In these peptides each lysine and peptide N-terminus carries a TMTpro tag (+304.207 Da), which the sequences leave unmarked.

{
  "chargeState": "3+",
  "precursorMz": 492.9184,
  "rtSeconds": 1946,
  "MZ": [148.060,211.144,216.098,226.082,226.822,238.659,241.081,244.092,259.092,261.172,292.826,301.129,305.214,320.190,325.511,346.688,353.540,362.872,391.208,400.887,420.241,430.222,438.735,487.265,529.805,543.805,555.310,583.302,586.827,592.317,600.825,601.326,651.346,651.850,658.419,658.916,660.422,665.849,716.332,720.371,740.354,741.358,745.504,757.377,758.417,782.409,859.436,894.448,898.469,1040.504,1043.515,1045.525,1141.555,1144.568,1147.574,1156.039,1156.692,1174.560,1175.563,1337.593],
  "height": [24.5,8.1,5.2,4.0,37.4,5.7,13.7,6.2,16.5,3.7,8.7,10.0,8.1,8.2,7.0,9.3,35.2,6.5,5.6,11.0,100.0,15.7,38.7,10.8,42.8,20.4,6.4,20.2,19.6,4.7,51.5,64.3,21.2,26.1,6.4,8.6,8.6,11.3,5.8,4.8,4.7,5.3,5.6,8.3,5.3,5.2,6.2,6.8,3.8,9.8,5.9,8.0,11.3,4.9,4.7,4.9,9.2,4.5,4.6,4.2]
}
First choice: DYHRPINEE
Assignment confidence: 99%
Not ruled out: -
Formula: C58[13C]7H98N16[15N]2O21
Monoisotopic mass: 1475.7329 Da
Matched intensity: 53%
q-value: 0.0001
From protein: Inner membrane protein YgaP-like transmembrane domain-containing protein (Bd2888, Q6MJ94)
Precursor neutral mass: 1475.733 Da
Fragment annotation: 148.060 (y1) | 211.144 (int PI) | 216.098 (int NE-CO) | 226.082 (int NE-H2O) | 244.092 (int NE) | 259.092 (y2-H2O) | 301.129 (int YH) | 305.214 (intact tag) | 420.241 (b1) | 430.222 (b4-NH3++) | 438.735 (b4++) | 487.265 (b5++) | 543.805 (b6++) | 555.310 (a2) | 583.302 (b2) | 592.317 (b7-NH3++) | 600.825 (b7++) | 601.326 (b7++ 13C) | 720.371 (b3) | 740.354 (y6-NH3) | 757.377 (y6) | 859.436 (b4-NH3) | 894.448 (y7)

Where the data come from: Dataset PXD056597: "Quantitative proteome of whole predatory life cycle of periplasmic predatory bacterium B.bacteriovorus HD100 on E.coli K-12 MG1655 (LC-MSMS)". Sample origin: Bdellovibrio bacteriovorus HD100. Sample conditions: strain: HD100 and K-12 MG1655; material: cell pellet; genotype: wild type; medium: Ca/HEPES buffer. Proteolysis: trypsin. Instrument = Orbitrap Fusion Lumos.